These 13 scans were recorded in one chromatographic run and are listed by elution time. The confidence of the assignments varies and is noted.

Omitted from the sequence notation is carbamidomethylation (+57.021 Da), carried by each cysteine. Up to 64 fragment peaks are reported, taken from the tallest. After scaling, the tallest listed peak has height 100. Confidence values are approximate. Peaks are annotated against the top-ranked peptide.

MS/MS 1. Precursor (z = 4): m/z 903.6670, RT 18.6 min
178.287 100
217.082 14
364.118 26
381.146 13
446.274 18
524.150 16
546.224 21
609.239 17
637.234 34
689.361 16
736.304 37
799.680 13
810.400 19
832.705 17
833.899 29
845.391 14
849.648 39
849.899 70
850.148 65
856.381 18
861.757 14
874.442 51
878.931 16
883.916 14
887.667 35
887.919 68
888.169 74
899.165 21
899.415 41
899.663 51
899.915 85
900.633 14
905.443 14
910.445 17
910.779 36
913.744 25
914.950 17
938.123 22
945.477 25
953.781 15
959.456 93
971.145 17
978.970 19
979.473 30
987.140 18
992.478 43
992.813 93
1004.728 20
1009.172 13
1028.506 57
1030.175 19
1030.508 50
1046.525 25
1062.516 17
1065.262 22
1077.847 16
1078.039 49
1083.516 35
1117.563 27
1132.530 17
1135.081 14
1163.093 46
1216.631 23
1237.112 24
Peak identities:
446.274	y4
689.361	y6 +NE
874.442	y8 +GQ
945.477	y9 +A
1046.525	y10 +T
1117.563	y11 +A
1216.631	y12 +V
810.400	y15^2 +HHE
878.931	y16^2 +H
978.970	y18^2 +EA
1028.506	y19^2 +V
1078.039	y20^2 +V
1163.093	y22^2 +GL
959.456	y26^3
992.478	y27^3 +V
1030.175	y28^3 +L
1083.516	y29^3 +C
1132.530	y30^3 +M(ox)
849.648	y30^4
217.082	b2 +SE
364.118	b3 +M(ox)
524.150	b4 +C
637.234	b5 +L
736.304	b6 +V
905.443	y17-H2O^2
609.239	a5
887.667	prec-CH4SO^4
899.165	prec-H2O^4
899.415	prec-NH3^4
849.899	y30^4+i
850.148	y30^4+2i
887.919	prec-CH4SO^4+i
888.169	prec-CH4SO^4+2i
899.663	prec-NH3^4+i
899.915	prec-NH3^4+2i
979.473	y18^2+i
992.813	y27^3+i
1030.508	y28^3+i
Proposed sequence: SEM(ox)CLVMEQM(diox)GLVVEAHHHEVATAGQNEVATR
Estimated confidence: 0.65
Not ruled out: SEM(ox)CLVM(diox)EQMGLVVEAHHHEVATAGQNEVATR (0.25)
Neutral mass: 3610.639 Da

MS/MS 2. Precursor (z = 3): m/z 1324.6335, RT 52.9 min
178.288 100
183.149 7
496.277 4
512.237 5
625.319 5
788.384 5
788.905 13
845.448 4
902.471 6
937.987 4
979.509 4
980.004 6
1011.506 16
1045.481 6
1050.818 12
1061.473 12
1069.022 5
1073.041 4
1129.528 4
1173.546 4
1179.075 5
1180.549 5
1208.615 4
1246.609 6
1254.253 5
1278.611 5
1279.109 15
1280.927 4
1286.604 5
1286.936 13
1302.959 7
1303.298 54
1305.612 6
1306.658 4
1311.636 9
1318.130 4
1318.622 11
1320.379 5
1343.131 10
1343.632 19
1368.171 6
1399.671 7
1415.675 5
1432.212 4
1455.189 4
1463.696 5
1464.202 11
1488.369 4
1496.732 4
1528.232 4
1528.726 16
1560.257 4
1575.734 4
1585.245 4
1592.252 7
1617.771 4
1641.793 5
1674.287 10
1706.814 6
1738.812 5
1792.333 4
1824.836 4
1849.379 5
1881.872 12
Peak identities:
1306.658	y13
788.905	y16^2 +GGR
845.448	y17^2 +I
902.471	y18^2 +N
937.987	y19^2 +A
1011.506	y20^2 +M(ox)
1069.022	y21^2 +D
1278.611	y25^2
1343.131	y26^2 +E
1399.671	y27^2 +L
1463.696	y28^2 +Q
1528.232	y29^2 +E
1592.252	y30^2 +Q
1254.253	y35^3
1286.604	y36^3 +P
496.277	b5
625.319	b6 +E
788.384	b7 +Y
1045.481	b9 +QE
1173.546	b10 +Q
1415.675	b12 +LE
979.509	y20-CH4SO^2
1246.609	y25-CH4SO^2
1455.189	y28-NH3^2
1560.257	y30-CH4SO^2
183.149	a2
1302.959	prec-CH4SO^3
1318.622	prec-NH3^3
512.237	internal PLGDE
980.004	y20-CH4SO^2+i
1279.109	y25^2+i
1286.936	y36^3+i
1303.298	prec-CH4SO^3+i
1343.632	y26^2+i
1464.202	y28^2+i
1528.726	y29^2+i
Proposed sequence: LPLGDEYQEQLESNFADM(ox)ANIGGRPGGAITAGCFLSR isolated at M+1
Estimated confidence: 0.75
Not ruled out: LPLGDEYQEQLESN(deam)FADM(ox)ANIGGRPGGAITAGCFLSR (0.10)
Neutral mass: 3970.879 Da (M+1 peak)

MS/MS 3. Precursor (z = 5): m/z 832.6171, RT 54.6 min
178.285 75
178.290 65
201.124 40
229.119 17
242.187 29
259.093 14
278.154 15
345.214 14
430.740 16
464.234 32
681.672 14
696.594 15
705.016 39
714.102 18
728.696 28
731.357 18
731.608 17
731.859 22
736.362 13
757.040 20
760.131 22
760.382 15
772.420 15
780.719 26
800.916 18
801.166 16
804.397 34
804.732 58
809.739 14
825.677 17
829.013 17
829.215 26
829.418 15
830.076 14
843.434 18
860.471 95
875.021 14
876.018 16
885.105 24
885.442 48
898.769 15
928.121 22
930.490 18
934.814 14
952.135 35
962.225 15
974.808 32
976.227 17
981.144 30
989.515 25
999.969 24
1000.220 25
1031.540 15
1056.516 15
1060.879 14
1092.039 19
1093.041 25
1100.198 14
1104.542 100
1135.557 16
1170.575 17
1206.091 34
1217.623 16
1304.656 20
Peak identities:
278.154	y2 +MK
464.234	y3 +W
860.471	y7
430.740	y7^2
989.515	y8 +E
1104.542	y9 +D
1217.623	y10 +L
1304.656	y11 +S
229.119	b2 +DL
885.442	b16^2
757.040	b20^3
1170.575	b21^2 +A
780.719	b21^3
1206.091	b22^2 +A
804.397	b22^3
885.105	b24^3 +LE
928.121	b25^3 +E
201.124	a2
804.732	b22^3+i
Proposed sequence: DLPTISAQHFHTAVHNEEQLAALEEASLDEPVTVWMK isolated at M+2
Estimated confidence: 0.90
Calculated mass: 4156.0212 Da; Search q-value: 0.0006; Neutral mass: 4158.049 Da (M+2 peak)

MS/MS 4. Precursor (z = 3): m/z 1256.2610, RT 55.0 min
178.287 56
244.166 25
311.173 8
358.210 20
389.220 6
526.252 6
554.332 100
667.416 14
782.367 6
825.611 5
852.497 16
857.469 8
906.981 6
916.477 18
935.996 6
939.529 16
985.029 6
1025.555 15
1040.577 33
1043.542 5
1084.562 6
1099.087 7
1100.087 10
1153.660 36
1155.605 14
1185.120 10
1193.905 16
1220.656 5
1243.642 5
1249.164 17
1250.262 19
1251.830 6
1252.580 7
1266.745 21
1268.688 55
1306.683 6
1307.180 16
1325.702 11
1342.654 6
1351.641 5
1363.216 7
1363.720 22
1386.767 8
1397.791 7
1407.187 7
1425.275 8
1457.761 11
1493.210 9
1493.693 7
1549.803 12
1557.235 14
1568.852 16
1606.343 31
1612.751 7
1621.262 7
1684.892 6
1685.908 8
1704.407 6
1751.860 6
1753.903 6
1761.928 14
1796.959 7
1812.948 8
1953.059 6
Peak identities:
857.469	y7
1025.555	y9 +PA
1342.654	y24^2
1407.187	y25^2 +Q(deam)
1493.210	y27^2 +GD
1557.235	y29^2 +GA
1621.262	y30^2 +Q
526.252	b5
782.367	b8 +QGA
1612.751	y30-NH3^2
1250.262	prec-H2O^3
Proposed sequence: ADPLEQGAGDQ(deam)GLMFGYATNETDVLM(ox)PAPITYAHR
Estimated confidence: 0.35
Not ruled out: ADPLEQGAGDQ(deam)GLM(ox)FGYATNETDVLMPAPITYAHR (0.15); ADPLEQGAGDQGLM(ox)FGYATN(deam)ETDVLMPAPITYAHR (0.10)
Neutral mass: 3765.761 Da

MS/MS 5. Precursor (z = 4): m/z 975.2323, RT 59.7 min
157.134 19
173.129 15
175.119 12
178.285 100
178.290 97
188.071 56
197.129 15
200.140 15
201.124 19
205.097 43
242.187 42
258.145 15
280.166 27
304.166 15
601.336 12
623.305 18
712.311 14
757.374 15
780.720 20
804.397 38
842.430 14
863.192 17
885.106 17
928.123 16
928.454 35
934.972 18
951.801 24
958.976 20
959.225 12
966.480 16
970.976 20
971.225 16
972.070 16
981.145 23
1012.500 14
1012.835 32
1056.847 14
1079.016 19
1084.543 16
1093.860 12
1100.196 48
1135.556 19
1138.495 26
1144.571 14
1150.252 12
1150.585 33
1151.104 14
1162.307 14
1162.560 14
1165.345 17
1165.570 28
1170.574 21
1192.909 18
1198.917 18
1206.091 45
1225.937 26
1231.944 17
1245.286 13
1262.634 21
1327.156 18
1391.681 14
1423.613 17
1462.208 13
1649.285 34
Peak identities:
205.097	y1 +W
304.166	y2 +V
601.336	y5 +PVT
1170.574	b21^2
780.720	b21^3
1206.091	b22^2 +A
804.397	b22^3
1262.634	b23^2 +L
1327.156	b24^2 +E
885.106	b24^3
1391.681	b25^2 +E
928.123	b25^3
951.801	b26^3 +A
1056.847	b29^3 +SLD
1649.285	b30^2 +E
1198.917	b33^3 +PVT
1231.944	b34^3 +V
1462.208	b27-NH3^2
201.124	a2
970.976	prec-NH3^4
928.454	b25^3+i
971.225	prec-NH3^4+i
Proposed sequence: DLPTISAQHFHTAVHNEEQLAALEEASLDEPVTVW
Estimated confidence: 0.90
Calculated mass: 3896.8857 Da; Error: +3.7 ppm; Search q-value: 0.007; Neutral mass: 3896.900 Da

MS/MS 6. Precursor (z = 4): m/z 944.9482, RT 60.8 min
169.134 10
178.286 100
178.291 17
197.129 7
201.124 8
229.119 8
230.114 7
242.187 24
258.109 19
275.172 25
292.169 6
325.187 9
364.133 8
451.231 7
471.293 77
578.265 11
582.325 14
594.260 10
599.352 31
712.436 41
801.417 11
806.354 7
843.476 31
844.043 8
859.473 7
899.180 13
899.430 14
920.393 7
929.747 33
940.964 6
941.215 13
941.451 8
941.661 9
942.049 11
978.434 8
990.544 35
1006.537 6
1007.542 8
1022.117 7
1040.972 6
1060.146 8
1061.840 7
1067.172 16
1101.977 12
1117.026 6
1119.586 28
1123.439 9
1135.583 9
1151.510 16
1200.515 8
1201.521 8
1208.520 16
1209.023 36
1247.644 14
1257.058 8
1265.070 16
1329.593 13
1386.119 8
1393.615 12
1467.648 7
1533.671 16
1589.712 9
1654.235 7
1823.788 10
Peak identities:
275.172	y3 +GAK
471.293	y5 +PV
599.352	y6 +Q
712.436	y7 +I
843.476	y8 +M
990.544	y9 +F
1119.586	y10 +E
1247.644	y11 +Q
578.265	b5
806.354	b7 +PM
1208.520	b22^2
1265.070	b23^2 +I
1393.615	b25^2 +QE
201.124	y2-NH3
582.325	y6-NH3
364.133	b3-H2O
978.434	b18-H2O^2
325.187	internal QPV
1209.023	b22^2+i
Proposed sequence: YSMPVPMM(ox)NIINGGEHADNNVDIQEFMIQPVGAK isolated at M+1
Estimated confidence: 0.30
Not ruled out: YSMPVPMM(ox)NIIN(deam)GGEHADNNVDIQEFMIQPVGAK (0.25); YSMPVPM(ox)MNIIN(deam)GGEHADNNVDIQEFMIQPVGAK (0.10); YSMPVPMM(ox)N(deam)IINGGEHADNNVDIQEFMIQPVGAK (0.05)
Neutral mass: 3775.764 Da (M+1 peak)

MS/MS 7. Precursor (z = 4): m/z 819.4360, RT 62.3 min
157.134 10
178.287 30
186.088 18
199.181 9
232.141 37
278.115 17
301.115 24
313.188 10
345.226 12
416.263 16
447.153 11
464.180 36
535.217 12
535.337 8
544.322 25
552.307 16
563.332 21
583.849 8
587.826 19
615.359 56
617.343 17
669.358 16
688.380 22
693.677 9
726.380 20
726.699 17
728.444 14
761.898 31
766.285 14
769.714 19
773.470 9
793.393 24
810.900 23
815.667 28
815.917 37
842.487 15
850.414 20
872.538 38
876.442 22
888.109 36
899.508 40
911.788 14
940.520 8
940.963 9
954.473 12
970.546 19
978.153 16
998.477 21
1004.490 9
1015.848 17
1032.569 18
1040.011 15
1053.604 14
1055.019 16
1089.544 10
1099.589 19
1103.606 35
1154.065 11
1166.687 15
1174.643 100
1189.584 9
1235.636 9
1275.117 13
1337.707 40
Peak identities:
617.343	y4
688.380	y5 +A
1189.584	y10
876.442	y15^2
940.963	y16^2 +E
998.477	y17^2 +D
1055.019	y18^2 +L
940.520	b8
1053.604	b9 +L
1166.687	b10 +L
583.849	b10^2
1235.636	b22-H2O^2
199.181	a2
Proposed sequence: LLLEKPDMLLLDEPTNHLDAESVAWLE(me)R
Estimated confidence: 0.35
Neutral mass: 3273.715 Da

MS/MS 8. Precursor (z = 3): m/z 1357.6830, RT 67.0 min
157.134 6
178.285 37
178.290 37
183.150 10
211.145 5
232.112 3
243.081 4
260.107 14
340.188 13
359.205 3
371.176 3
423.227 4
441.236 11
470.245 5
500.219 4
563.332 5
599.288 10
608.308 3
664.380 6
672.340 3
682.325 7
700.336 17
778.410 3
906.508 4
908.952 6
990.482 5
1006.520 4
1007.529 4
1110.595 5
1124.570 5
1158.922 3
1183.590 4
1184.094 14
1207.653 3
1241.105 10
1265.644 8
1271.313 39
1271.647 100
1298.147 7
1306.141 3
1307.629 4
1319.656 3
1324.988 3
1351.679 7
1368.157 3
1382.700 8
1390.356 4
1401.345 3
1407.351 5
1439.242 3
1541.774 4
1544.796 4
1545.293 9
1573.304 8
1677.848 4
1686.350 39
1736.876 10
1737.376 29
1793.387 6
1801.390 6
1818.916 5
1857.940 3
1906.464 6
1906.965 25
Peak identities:
563.332	y4
664.380	y5 +T
906.508	y7 +LE
1110.595	y9 +GF
908.952	y15^2
990.482	y16^2 +Y
1183.590	y20^2
1241.105	y21^2 +N(deam)
1382.700	y24^2 +GLI
1439.242	y25^2 +I
1544.796	y27^2 +PN
1573.304	y28^2 +G
1686.350	y30^2 +PE
1736.876	y31^2 +T
1801.390	y32^2 +E
1857.940	y33^2 +I
1906.464	y34^2 +P
1271.313	y34^3
260.107	b2 +VC
470.245	b4 +PI
599.288	b5 +E
700.336	b6 +T
1307.629	b12
1677.848	y30-NH3^2
682.325	b6-H2O
232.112	a2
672.340	a6
1351.679	prec-H2O^3
340.188	internal PIE
371.176	internal CPI
441.236	internal PIET
500.219	internal CPIE
608.308	internal PEGPNI
1271.647	y34^3+i
1545.293	y27^2+i
1737.376	y31^2+i
Proposed sequence: VCPIETPEGPNIGLIN(deam)SLSVYAQTNEYGFLETPYRK
Estimated confidence: 0.90
Calculated mass: 4069.9983 Da; Error: +7.1 ppm; Neutral mass: 4070.027 Da

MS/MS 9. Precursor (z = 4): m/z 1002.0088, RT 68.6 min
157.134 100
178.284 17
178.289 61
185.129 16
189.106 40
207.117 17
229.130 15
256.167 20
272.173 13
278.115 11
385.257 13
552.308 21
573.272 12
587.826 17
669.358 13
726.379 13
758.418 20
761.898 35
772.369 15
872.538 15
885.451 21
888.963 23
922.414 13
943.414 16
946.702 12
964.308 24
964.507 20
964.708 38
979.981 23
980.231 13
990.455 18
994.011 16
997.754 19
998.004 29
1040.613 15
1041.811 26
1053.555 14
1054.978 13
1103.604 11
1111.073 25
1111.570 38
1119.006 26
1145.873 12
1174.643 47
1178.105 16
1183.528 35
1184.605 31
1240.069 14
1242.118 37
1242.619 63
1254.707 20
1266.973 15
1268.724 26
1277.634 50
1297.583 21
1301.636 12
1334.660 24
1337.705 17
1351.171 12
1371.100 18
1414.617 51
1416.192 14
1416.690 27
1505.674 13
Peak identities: no ion series assigned
Proposed sequence: not identified
Neutral mass: 4004.006 Da

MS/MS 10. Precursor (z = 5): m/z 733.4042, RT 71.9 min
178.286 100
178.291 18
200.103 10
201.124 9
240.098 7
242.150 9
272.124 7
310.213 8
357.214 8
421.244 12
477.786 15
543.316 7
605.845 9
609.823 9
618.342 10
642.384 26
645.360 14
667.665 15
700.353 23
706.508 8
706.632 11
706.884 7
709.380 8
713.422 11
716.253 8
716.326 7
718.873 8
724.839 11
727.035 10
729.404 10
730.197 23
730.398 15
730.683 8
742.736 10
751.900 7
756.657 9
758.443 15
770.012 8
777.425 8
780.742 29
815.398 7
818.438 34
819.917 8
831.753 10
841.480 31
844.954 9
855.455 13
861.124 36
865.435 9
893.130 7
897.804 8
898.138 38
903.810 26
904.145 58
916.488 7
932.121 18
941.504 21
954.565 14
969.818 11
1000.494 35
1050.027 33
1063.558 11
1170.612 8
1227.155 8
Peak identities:
916.488	y7
729.404	y12^2
1063.558	y18^2
709.380	y18^3
1170.612	y20^2 +DV
780.742	y20^3
1227.155	y21^2 +I
818.438	y21^3
861.124	y22^3 +Q
903.810	y23^3 +Q
941.504	y24^3 +I
543.316	b5
642.384	b6 +V
713.422	b7 +A
357.214	b7^2
841.480	b8 +Q
421.244	b8^2
954.565	b9 +I
477.786	b9^2
605.845	b11^2 +QQ
904.145	y23^3+i
Proposed sequence: KTEALVAQIQQIDVTVTHTETE(me)ALLLEHNYIK
Estimated confidence: 0.30
Neutral mass: 3661.985 Da

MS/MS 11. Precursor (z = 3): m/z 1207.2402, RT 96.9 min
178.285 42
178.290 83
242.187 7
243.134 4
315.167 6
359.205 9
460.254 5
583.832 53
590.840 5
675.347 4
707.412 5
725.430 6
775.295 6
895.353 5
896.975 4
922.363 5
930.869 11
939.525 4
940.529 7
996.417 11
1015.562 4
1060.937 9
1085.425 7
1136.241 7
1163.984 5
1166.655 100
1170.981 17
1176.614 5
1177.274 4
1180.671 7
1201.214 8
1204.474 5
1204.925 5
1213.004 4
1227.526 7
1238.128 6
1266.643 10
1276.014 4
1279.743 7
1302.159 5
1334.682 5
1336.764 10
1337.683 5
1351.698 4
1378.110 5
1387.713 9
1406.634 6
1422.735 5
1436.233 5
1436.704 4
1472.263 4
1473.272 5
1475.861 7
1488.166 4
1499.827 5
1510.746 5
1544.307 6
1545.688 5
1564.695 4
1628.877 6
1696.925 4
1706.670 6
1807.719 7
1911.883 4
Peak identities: no ion series assigned
Proposed sequence: unidentified
Neutral mass: 3618.699 Da

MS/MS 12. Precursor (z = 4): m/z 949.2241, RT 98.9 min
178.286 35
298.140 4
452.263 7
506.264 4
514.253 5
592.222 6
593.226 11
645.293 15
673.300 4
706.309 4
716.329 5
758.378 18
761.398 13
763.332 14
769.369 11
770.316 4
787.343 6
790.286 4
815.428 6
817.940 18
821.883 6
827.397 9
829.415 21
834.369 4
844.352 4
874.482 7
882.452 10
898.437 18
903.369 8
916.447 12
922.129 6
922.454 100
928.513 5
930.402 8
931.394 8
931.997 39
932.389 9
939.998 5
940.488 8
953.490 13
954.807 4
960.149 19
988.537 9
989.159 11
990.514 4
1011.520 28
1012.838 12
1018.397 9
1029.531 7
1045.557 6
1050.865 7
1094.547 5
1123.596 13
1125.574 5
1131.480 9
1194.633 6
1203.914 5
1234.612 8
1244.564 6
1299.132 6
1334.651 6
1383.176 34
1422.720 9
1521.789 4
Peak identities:
452.263	y4
769.369	y7 +GME
882.452	y8 +L
953.490	y9 +A
1123.596	y11 +GL
1194.633	y12 +A
1422.720	y14 +NN
1521.789	y15 +V
761.398	y15^2
817.940	y16^2 +L
874.482	y17^2 +I
931.997	y18^2 +D
988.537	y19^2 +I
1045.557	y20^2 +N
1125.574	y21^2 +C
1234.612	y22^2 +W(diox)
1299.132	y23^2 +E
1334.651	y24^2 +A
1383.176	y25^2 +P
922.454	y25^3
960.149	y26^3 +L
989.159	y27^3 +S
1012.838	y28^3 +A
514.253	b5
645.293	b6 +M
758.378	b7 +L
829.415	b8 +A
916.447	b9 +S
1029.531	b10 +L
898.437	b9-H2O
1011.520	b10-H2O
298.140	internal PAE
790.286	internal PAEW(diox)CN
Proposed sequence: AAIEEMLASLPAEW(diox)CNIDILVNNAGLALGMEPAHK
Estimated confidence: 0.90
Calculated mass: 3792.8525 Da; Error: +3.9 ppm; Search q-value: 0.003; Neutral mass: 3792.867 Da

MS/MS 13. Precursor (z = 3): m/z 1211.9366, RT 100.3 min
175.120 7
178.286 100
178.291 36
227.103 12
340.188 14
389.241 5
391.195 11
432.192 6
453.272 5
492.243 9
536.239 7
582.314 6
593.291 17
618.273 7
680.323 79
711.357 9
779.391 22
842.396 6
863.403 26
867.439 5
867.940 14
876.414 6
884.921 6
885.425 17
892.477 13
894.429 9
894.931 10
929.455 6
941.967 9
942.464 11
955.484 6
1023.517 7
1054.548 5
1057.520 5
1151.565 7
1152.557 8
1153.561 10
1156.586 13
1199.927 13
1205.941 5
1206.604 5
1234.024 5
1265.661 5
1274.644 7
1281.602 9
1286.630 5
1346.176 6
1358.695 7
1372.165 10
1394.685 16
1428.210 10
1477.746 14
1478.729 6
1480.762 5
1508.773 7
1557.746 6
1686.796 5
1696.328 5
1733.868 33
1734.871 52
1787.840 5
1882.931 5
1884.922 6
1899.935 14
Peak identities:
175.120	y1 +R
391.195	y3 +SE
492.243	y4 +T
593.291	y5 +T
680.323	y6 +S
779.391	y7 +V
892.477	y8 +L
1023.517	y9 +M
1152.557	y10 +E
1281.602	y11 +E
1394.685	y12 +I
1733.868	y15 +PEI
867.439	y15^2
432.192	b4
618.273	b5 +W
929.455	b8 +PLT
1057.520	b10 +GA
1156.586	b11 +V
1557.746	b15
1899.935	b18 +QTL
340.188	internal LPE
453.272	internal LPEI
582.314	internal PEIIE
711.357	internal PEIIEE
867.940	y15^2+i
1153.561	y10+i
1734.871	y15+i
Proposed sequence: TLGCWPLTGAVESNAQTLPEIIEEMLVSTTSER isolated at M+1
Estimated confidence: 0.60
Not ruled out: TLGCWPLTGAVESNAQ(deam)TLPEIIEEMLVSTTSER (0.15); TLGCWPLTGAVESN(deam)AQTLPEIIEEMLVSTTSER (0.10)
Neutral mass: 3632.788 Da (M+1 peak)

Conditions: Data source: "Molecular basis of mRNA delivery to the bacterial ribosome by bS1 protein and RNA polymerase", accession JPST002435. The origin of the sample is Escherichia coli. Conditions of this sample: fraction: peptide SEC fraction 5. Peptides were generated by digestion with trypsin. Acquired on Orbitrap Fusion Lumos with HCD.